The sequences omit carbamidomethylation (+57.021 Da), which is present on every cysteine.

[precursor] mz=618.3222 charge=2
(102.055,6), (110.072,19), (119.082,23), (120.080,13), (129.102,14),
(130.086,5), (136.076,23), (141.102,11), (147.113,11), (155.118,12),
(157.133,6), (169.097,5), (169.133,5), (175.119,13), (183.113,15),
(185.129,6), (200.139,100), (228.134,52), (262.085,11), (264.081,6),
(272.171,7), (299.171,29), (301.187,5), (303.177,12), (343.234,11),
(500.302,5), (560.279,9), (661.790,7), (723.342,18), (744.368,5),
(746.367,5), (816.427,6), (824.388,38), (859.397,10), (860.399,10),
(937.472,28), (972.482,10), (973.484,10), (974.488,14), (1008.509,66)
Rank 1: NIALTYQEQR (prob. 99%)
Monoisotopic mass: 1234.6306 Da
Mass error: -0.6 ppm
Share of listed intensity explained: 61%
Backbone bonds with an ion: 7 of 9
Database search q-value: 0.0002
Order not fixed by the main ion series: N1-I2, Q7-E8
Identified fragments:
- imm(E), 102.055
- imm(Y), 136.076
- int IA-28, 157.133
- y(1), 175.119
- int IA, 185.129
- a(2), 200.139
- b(2), 228.134
- b(3), 299.171
- y(2), 303.177
- y(4), 560.279
- y(5), 723.342
- y(6), 824.388
- y(7), 937.472
- y(8), 1008.509

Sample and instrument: Material from Aedes aegypti aegypti was analysed. Digestion of the proteins employed trypsin. Instrument for these spectra: Q Exactive Plus.